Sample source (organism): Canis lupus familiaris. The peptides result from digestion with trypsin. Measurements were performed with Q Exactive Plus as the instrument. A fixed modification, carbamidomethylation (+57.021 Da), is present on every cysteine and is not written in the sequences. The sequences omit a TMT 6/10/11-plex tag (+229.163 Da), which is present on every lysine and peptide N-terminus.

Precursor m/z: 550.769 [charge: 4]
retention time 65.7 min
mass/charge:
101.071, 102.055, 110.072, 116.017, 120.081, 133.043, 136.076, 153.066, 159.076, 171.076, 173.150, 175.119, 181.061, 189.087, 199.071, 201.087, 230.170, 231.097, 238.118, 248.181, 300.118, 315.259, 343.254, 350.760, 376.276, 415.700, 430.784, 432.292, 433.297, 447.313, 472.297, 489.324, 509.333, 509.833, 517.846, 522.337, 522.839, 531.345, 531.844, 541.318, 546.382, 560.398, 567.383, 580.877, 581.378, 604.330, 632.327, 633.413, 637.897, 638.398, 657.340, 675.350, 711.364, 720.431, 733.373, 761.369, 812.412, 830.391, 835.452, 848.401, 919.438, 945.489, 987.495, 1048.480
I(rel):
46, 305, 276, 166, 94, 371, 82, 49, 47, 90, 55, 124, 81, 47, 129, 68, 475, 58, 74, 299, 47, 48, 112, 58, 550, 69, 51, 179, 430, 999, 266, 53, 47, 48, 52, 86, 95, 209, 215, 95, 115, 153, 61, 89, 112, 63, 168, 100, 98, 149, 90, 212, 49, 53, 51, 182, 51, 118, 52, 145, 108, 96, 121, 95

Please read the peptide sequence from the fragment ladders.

From precursor m/z 550.769 and charge 4+, the neutral mass comes to 2199.047 Da.

y series, read from the C-terminus, beginning at water plus a proton (19.018):
y1 376.276: +357.258 = K(+229.16)
y2 447.313: +71.037 = A
y3 560.398: +113.085 = L/I
y4 720.431: +160.033 = C(+57.02)
y5 835.452: +115.021 = D
From the last y ion up to MH+: 1364.60 = residues not identified by this step

b series (read from the N-terminus; start 1.007, a proton):
b1 343.254: +342.247 = L/I with the terminal +229.16
b2 472.297: +129.043 = E
b3 632.327: +160.030 = C(+57.02)
b4 761.369: +129.042 = E
b5 848.401: +87.032 = S
b6 919.438: +71.037 = A
b7 1048.480: +129.042 = E

From b 1048.480, y 835.452 and the neutral mass: 317.13 = a gap (could be M + W, in either order)

These singly charged ions give only part of the sequence: LECESAE<gap 317.13>DCLAK. L = Leu or Ile.

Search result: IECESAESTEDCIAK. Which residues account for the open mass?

The gap of 317.13 is STE, calculated 317.122.
The peptide's calculated mass is 2199.044 Da.

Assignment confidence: 99%
Peak annotations: 102.055: Imm-E; 133.043: Imm-C(cam); 230.170: cleaved tag; 315.259: a1; 343.254: b1; 376.276: y1; 447.313: y2; 472.297: b2; 560.398: y3; 604.330: a3; 632.327: b3; 720.431: y4; 733.373: a4; 761.369: b4; 830.391: b5-H2O; 835.452: y5; 848.401: b5; 919.438: b6; 1048.480: b7